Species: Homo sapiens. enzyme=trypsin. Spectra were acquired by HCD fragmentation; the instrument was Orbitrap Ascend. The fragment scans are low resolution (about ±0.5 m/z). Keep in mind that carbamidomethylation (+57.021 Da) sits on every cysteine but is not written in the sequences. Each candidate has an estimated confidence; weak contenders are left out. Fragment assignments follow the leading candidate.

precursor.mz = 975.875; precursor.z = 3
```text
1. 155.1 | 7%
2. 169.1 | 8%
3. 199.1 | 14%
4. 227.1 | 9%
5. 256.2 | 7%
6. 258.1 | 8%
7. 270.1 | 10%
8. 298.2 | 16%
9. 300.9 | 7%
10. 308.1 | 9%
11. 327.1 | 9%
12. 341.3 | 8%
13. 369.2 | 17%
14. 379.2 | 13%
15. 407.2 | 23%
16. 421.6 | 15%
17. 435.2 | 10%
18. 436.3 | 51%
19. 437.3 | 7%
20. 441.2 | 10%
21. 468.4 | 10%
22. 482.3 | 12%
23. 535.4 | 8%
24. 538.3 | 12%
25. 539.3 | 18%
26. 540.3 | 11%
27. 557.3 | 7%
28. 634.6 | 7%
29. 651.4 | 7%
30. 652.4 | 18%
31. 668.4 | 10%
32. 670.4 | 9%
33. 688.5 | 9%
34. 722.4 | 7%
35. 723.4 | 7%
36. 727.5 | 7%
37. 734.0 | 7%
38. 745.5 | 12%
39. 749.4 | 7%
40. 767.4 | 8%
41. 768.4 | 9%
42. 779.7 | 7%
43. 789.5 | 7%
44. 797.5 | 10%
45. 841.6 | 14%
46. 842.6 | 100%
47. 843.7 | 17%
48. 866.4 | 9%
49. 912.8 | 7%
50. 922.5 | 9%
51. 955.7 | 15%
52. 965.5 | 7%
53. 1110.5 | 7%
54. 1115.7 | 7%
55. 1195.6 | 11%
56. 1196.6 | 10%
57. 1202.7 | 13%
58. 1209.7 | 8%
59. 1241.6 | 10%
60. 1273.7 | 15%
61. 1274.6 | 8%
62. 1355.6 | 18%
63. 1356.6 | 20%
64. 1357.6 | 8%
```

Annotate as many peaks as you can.
155.1 (y1 +K[Label:13C(6)15N(2)]) | 436.3 (y4 +PAI) | 535.4 (y5 +V) | 745.5 (y7 +PL) | 842.6 (y8 +P) | 955.7 (y9 +L) | 1115.7 (y10 +C) | 1202.7 (y11 +S) | 1273.7 (y12 +A) | 227.1 (b2 +LI) | 298.2 (b3 +A) | 369.2 (b4 +A) | 482.3 (b5 +L) | 670.4 (b7 +ST) | 767.4 (b8 +P) | 1110.5 (b11 +SQQ) | 1209.7 (b12 +V) | 734.0 (b14(2+) +QE) | 727.5 (y7-H2O) | 652.4 (b7-H2O) | 749.4 (b8-H2O) | 965.5 (b10-NH3) | 768.4 (b15-H2O(2+)) | 199.1 (a2) | 270.1 (a3) | 341.3 (a4) | 437.3 (y4 iso1) | 843.7 (y8 iso1) | 1274.6 (y12 iso1)

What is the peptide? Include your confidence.
LIAALSTPSQQVQESVASCLPPLVPAIK[Label:13C(6)15N(2)]
Estimated probability: 99%

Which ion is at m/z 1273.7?
The peak at m/z 1273.7 belongs to y12, i.e. the last 12 residues (ASCLPPLVPAIK), charge 1+.

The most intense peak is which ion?
The identity of the m/z 842.6 peak is y8: the last 8 residues (PPLVPAIK), charge 1+.

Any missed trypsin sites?
No.